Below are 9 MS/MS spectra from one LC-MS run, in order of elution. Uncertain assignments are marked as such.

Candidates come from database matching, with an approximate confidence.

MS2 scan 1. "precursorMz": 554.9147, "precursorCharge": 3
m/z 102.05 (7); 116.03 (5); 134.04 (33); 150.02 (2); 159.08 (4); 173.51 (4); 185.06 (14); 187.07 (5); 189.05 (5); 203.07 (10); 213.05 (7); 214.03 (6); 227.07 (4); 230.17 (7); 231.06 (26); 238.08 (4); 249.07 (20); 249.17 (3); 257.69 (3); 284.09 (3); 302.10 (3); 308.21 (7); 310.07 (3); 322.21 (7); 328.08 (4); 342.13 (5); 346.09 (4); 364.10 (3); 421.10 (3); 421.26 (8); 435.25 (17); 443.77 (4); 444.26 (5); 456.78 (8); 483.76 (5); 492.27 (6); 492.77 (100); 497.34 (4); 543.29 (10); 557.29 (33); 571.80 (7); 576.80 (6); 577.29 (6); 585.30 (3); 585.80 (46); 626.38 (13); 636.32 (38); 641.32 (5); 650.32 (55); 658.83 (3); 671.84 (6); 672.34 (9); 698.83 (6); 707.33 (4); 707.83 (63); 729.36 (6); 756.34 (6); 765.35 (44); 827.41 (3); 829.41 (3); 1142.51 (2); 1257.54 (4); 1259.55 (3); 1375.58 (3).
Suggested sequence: [+229.1629]-KREPEDEGEDDD, probability 98%
Modified residues: a TMT 6/10/11-plex tag on the N-terminus
Identified fragments:
m/z 134.04: y(1)
m/z 249.07: y(2)
m/z 364.10: y(3)
m/z 257.69: b(2)^2
m/z 322.21: b(3)^2
m/z 435.25: b(5)^2
m/z 492.77: b(6)^2
m/z 557.29: b(7)^2
m/z 585.80: b(8)^2
m/z 650.32: b(9)^2
m/z 707.83: b(10)^2
m/z 765.35: b(11)^2
m/z 116.03: y(1)-H2O
m/z 231.06: y(2)-H2O
m/z 346.09: y(3)-H2O
m/z 497.34: b(2)-NH3
m/z 249.17: b(2)-NH3^2
m/z 626.38: b(3)-NH3
m/z 483.76: b(6)-H2O^2
m/z 576.80: b(8)-H2O^2
m/z 641.32: b(9)-H2O^2
m/z 698.83: b(10)-H2O^2
m/z 756.34: b(11)-H2O^2
m/z 159.08: int EG-CO
m/z 187.07: int EG
m/z 284.09: int DEG-H2O
m/z 302.10: int DEG
m/z 342.13: int PED
m/z 102.05: imm. E
m/z 230.17: whole tag
m/z 577.29: b(8)-H2O^2 isotope

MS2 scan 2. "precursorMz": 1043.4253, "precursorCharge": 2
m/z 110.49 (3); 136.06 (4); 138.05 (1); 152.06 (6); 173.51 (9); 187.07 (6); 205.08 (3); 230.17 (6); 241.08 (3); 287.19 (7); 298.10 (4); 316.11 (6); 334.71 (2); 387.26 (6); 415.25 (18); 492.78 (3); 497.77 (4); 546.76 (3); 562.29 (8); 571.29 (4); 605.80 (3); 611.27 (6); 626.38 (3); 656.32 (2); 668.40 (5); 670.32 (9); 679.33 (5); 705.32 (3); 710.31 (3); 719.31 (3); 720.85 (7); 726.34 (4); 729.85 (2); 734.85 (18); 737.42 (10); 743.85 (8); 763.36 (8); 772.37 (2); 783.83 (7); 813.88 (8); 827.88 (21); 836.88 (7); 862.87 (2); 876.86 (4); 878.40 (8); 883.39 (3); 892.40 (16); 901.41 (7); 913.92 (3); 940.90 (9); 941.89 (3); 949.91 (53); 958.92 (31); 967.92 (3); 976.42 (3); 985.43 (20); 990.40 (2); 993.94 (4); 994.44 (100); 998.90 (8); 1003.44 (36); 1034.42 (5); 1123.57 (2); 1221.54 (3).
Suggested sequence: [+229.1629]-GQPRS[+79.9663]QEESEEGEEDA, probability 99%
Modified residues: a TMT 6/10/11-plex tag on the N-terminus and phosphorylation on S5 | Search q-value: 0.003
Identified fragments:
m/z 205.08: y(2)
m/z 287.19: b(1)
m/z 415.25: b(2)
m/z 668.40: b(4)
m/z 1221.54: b(8)
m/z 611.27: b(8)^2
m/z 719.31: b(10)^2
m/z 783.83: b(11)^2
m/z 876.86: b(13)^2
m/z 998.90: b(15)^2
m/z 187.07: y(2)-H2O
m/z 316.11: y(3)-H2O
m/z 737.42: b(5)-H3PO4
m/z 1123.57: b(8)-H3PO4
m/z 562.29: b(8)-H3PO4^2
m/z 605.80: b(9)-H3PO4^2
m/z 670.32: b(10)-H3PO4^2
m/z 710.31: b(10)-H2O^2
m/z 734.85: b(11)-H3PO4^2
m/z 763.36: b(12)-H3PO4^2
m/z 827.88: b(13)-H3PO4^2
m/z 892.40: b(14)-H3PO4^2
m/z 949.91: b(15)-H3PO4^2
m/z 387.26: a(2)
m/z 994.44: precursor-H3PO4^2
m/z 1034.42: precursor-H2O^2
m/z 230.17: whole tag

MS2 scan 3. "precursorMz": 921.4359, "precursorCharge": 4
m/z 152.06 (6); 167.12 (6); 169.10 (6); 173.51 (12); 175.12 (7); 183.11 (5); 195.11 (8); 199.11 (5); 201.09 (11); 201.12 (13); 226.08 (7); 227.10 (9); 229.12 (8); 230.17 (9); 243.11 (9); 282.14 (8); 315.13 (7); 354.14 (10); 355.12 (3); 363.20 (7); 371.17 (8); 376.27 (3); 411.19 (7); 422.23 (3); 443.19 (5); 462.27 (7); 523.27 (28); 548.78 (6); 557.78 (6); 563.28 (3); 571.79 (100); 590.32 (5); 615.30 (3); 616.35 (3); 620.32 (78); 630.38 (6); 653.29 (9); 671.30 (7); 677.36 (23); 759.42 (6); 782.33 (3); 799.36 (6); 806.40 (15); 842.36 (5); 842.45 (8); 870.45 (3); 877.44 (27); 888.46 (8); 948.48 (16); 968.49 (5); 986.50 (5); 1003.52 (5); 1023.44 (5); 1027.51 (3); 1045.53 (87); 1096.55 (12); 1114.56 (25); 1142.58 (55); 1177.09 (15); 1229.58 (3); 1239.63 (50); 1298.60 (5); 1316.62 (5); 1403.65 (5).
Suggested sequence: EVAENQQNQSSDPEEEK[+229.1629]GSQPPPAAESQSSLR, probability 90%
Modified residues: a TMT 6/10/11-plex tag on K17 | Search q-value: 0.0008
Identified fragments:
m/z 175.12: y(1)
m/z 462.27: y(4)
m/z 590.32: y(5)
m/z 677.36: y(6)
m/z 806.40: y(7)
m/z 877.44: y(8)
m/z 948.48: y(9)
m/z 1045.53: y(10)
m/z 523.27: y(10)^2
m/z 1142.58: y(11)
m/z 571.79: y(11)^2
m/z 1239.63: y(12)
m/z 620.32: y(12)^2
m/z 1177.09: y(20)^2
m/z 229.12: b(2)
m/z 671.30: b(6)
m/z 799.36: b(7)
m/z 1403.65: b(24)^2
m/z 1027.51: y(10)-H2O
m/z 563.28: y(11)-NH3^2
m/z 282.14: b(3)-H2O
m/z 411.19: b(4)-H2O
m/z 653.29: b(6)-H2O
m/z 782.33: b(7)-NH3
m/z 1023.44: b(9)-H2O
m/z 201.12: a(2)
m/z 167.12: int PP-CO
m/z 169.10: int PA
m/z 195.11: int PP
m/z 199.11: int PE-CO
m/z 201.09: int AE
m/z 227.10: int PE
m/z 243.11: int NQ
m/z 315.13: int AEN
m/z 363.20: int PPPA
m/z 371.17: int NQQ
m/z 443.19: int AENQ
m/z 616.35: int EEK[+229.1629]
m/z 630.38: int K[+229.1629]GSQ
m/z 842.45: int PEEEK[+229.1629]
m/z 230.17: whole tag

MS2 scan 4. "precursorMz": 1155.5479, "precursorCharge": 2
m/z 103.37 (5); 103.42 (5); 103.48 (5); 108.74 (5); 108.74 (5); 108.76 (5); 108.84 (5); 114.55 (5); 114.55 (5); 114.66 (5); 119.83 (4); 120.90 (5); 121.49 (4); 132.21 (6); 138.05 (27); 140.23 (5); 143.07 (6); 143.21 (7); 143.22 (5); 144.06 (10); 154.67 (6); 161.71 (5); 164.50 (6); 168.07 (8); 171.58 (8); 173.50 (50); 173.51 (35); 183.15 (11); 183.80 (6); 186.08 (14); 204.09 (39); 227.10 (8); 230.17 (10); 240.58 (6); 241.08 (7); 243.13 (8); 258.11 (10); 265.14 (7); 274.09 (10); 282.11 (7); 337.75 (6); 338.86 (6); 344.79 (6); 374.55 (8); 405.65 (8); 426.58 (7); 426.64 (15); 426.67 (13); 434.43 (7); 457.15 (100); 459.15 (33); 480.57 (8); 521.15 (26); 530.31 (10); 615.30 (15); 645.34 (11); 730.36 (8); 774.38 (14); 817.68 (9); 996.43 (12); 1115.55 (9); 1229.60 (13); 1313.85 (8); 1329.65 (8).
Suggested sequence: [+229.1629]-NSVDELNNNVEAVSQTSSSS, probability 70% or something unlisted, probability 30%
Identified fragments:
m/z 530.31: b(3)
m/z 645.34: b(4)
m/z 774.38: b(5)
m/z 1115.55: b(8)
m/z 1229.60: b(9)
m/z 230.17: whole tag

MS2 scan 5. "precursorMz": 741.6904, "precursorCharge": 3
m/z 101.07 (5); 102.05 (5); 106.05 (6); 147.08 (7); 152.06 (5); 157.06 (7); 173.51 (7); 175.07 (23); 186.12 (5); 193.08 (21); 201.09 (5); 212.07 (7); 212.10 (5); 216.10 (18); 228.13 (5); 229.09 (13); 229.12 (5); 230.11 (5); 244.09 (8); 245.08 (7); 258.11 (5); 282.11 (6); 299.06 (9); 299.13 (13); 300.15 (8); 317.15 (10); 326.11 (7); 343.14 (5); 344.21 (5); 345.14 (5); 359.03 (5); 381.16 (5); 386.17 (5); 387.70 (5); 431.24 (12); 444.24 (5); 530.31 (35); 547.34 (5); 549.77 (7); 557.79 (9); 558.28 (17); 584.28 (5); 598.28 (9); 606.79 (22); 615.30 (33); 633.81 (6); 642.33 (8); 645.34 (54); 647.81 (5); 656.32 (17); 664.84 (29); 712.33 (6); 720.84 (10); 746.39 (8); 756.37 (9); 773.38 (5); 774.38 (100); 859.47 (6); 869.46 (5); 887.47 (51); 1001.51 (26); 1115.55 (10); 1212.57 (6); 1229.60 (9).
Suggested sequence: [+229.1629]-NSVDELNNNVEAVSQTSSS, probability 99%
Modified residues: a TMT 6/10/11-plex tag on the N-terminus | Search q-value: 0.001
Identified fragments:
m/z 106.05: y(1)
m/z 193.08: y(2)
m/z 381.16: y(4)
m/z 598.28: y(17)^3
m/z 344.21: b(1)
m/z 431.24: b(2)
m/z 530.31: b(3)
m/z 645.34: b(4)
m/z 774.38: b(5)
m/z 887.47: b(6)
m/z 1001.51: b(7)
m/z 1115.55: b(8)
m/z 1229.60: b(9)
m/z 175.07: y(2)-H2O
m/z 756.37: b(5)-H2O
m/z 869.46: b(6)-H2O
m/z 1212.57: b(9)-NH3
m/z 746.39: a(5)
m/z 859.47: a(6)
m/z 201.09: int EA
m/z 212.10: int QT-H2O
m/z 216.10: int SQ
m/z 228.13: int LN
m/z 229.09: int NN
m/z 229.12: int VE
m/z 230.11: int QT
m/z 245.08: int DE
m/z 299.13: int SQT-H2O
m/z 300.15: int VEA
m/z 317.15: int SQT
m/z 343.14: int NNN
m/z 101.07: imm. Q
m/z 102.05: imm. E

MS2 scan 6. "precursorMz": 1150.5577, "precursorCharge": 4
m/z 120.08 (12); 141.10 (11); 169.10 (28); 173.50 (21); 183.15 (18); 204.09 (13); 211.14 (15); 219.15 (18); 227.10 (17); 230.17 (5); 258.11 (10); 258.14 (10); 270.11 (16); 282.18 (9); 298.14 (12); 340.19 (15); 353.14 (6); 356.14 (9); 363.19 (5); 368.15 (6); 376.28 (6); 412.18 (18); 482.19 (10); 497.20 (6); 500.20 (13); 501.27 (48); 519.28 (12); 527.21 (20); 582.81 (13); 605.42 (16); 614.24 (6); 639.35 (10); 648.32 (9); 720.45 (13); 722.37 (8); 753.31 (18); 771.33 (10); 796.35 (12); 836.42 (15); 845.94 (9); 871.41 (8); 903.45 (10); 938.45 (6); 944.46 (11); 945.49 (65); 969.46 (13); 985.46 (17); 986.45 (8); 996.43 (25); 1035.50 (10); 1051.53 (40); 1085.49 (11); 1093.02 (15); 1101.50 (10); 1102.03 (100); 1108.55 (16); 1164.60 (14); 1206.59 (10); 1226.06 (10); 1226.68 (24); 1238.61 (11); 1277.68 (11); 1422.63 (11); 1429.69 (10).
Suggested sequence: [+229.1629]-YLVNDAC[+57.0215]VLAGRPLVSASALRFEGQITVYHY[+79.9663]DGGPC[+57.0215]YR with an M+2 precursor, probability 20% or [+229.1629]-YLVNDAC[+57.0215]VLAGRPLVSASALRFEGQITVY[+79.9663]HYDGGPC[+57.0215]YR with an M+2 precursor, probability 20% or [+229.1629]-YLVNDAC[+57.0215]VLAGRPLVSASALRFEGQITVYHYDGGPC[+57.0215]Y[+79.9663]R with an M+2 precursor, probability 15% or something unlisted, probability 45%
Localization is not certain.
Identified fragments under the best match:
m/z 298.14: y(4)^2
m/z 1164.60: b(8)
m/z 1277.68: b(9)
m/z 120.08: imm. F
m/z 230.17: whole tag

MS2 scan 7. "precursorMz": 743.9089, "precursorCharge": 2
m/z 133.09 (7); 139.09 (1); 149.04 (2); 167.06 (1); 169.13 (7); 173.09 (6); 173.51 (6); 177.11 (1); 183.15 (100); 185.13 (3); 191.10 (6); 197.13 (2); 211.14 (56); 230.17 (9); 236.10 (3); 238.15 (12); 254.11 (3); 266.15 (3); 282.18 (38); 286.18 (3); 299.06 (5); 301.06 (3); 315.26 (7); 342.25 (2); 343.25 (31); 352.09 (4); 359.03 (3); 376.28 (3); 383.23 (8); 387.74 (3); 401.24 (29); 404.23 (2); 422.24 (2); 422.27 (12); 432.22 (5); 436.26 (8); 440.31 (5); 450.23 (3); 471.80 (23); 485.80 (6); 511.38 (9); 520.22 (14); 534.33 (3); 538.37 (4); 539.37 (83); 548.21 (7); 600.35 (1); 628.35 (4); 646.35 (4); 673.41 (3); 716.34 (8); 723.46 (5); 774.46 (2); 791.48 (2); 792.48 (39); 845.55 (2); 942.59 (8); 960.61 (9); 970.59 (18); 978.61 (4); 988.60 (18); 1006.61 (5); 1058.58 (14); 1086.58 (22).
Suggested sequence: [+229.1629]-IPVPSS[+79.9663]PVPIAT, probability 98%
Modified residues: a TMT 6/10/11-plex tag on the N-terminus and phosphorylation on S6 | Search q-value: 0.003
Identified fragments:
m/z 191.10: y(2)
m/z 401.24: y(4)
m/z 343.25: b(1)
m/z 440.31: b(2)
m/z 539.37: b(3)
m/z 723.46: b(5)
m/z 1086.58: b(8)
m/z 173.09: y(2)-H2O
m/z 286.18: y(3)-H2O
m/z 383.23: y(4)-H2O
m/z 792.48: b(6)-H3PO4
m/z 988.60: b(8)-H3PO4
m/z 315.26: a(1)
m/z 511.38: a(3)
m/z 1058.58: a(8)
m/z 282.18: int PIA
m/z 352.09: int PSS[+79.9663]
m/z 548.21: int PVPSS[+79.9663]
m/z 230.17: whole tag

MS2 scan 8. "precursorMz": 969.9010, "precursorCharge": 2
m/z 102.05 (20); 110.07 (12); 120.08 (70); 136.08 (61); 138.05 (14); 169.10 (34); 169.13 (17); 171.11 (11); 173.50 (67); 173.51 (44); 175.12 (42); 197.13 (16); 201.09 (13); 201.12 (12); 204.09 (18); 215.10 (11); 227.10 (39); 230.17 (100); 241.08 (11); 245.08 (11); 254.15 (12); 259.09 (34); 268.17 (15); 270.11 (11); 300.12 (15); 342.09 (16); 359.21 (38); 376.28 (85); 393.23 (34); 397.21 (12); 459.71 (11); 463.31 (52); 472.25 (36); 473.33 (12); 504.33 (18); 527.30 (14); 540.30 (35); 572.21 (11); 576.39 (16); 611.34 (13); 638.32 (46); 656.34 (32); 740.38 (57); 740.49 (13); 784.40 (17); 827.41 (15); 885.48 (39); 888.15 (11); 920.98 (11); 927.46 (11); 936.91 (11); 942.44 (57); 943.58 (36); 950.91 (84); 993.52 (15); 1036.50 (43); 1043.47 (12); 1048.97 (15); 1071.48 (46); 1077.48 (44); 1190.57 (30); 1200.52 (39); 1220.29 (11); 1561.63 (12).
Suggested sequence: [+229.1629]-YFAESDEEEDDVDF, probability 99%
Modified residues: a TMT 6/10/11-plex tag on the N-terminus | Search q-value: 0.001
Identified fragments:
m/z 393.23: b(1)
m/z 540.30: b(2)
m/z 611.34: b(3)
m/z 740.38: b(4)
m/z 827.41: b(5)
m/z 942.44: b(6)
m/z 1071.48: b(7)
m/z 1200.52: b(8)
m/z 102.05: imm. E
m/z 120.08: imm. F
m/z 136.08: imm. Y
m/z 230.17: whole tag

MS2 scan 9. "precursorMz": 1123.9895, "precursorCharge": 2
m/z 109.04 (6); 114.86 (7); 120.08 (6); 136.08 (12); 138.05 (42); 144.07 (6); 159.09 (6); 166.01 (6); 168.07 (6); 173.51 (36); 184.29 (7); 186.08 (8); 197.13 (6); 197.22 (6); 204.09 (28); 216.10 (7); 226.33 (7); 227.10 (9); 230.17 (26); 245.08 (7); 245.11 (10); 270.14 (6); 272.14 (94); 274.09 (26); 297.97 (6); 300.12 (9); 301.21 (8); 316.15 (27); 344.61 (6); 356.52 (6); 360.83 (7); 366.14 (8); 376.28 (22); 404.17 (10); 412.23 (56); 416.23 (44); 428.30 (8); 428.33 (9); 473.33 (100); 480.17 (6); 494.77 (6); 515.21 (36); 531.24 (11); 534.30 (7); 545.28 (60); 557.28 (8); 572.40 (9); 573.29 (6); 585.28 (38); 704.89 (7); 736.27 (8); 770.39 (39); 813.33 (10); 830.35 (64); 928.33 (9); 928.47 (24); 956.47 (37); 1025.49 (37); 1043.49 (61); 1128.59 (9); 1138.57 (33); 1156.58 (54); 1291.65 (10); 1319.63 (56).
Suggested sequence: [+229.1629]-ADEPQWSLYPSDSQVS[+79.9663]E, probability 85% or [+229.1629]-ADEPQWSLYPSDS[+79.9663]QVSE, probability 10%
Localization is not certain.
Modified residues: a TMT 6/10/11-plex tag on the N-terminus and phosphorylation on S16
Identified fragments under the best match:
m/z 928.33: y(8)
m/z 301.21: b(1)
m/z 416.23: b(2)
m/z 545.28: b(3)
m/z 770.39: b(5)
m/z 956.47: b(6)
m/z 1043.49: b(7)
m/z 1156.58: b(8)
m/z 1319.63: b(9)
m/z 316.15: y(3)-H3PO4
m/z 531.24: y(5)-H3PO4
m/z 830.35: y(8)-H3PO4
m/z 1025.49: b(7)-H2O
m/z 1138.57: b(8)-H2O
m/z 928.47: a(6)
m/z 1128.59: a(8)
m/z 1291.65: a(9)
m/z 216.10: int SQ
m/z 227.10: int EP
m/z 245.08: int DE
m/z 300.12: int PSD
m/z 515.21: int PSDSQ
m/z 136.08: imm. Y
m/z 159.09: imm. W
m/z 230.17: whole tag

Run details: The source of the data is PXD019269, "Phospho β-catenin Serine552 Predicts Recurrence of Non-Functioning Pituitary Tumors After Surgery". Sampled organism(s): Homo sapiens. SDS lysis of frozen tumour tissue, pooling per subgroup, trypsin digestion, TMT 4-plex labelling, basic pH RP fractionation into 12 fractions, TiO2 phosphopeptide enrichment; nanoLC-MS/MS on Orbitrap Fusion/Velos, HCD, data-dependent. Recorded for this sample: material: pituitary tumour tissue; clinical group: non-functioning pituitary tumour; extract: TiO2 phosphopeptide enrichment; tmt channels: non-invasive/non-recurrent (126), invasive (127, 129), recurrent (130); fraction: bRPLC fraction 7. The protease here was trypsin. MS/MS fragmentation: HCD.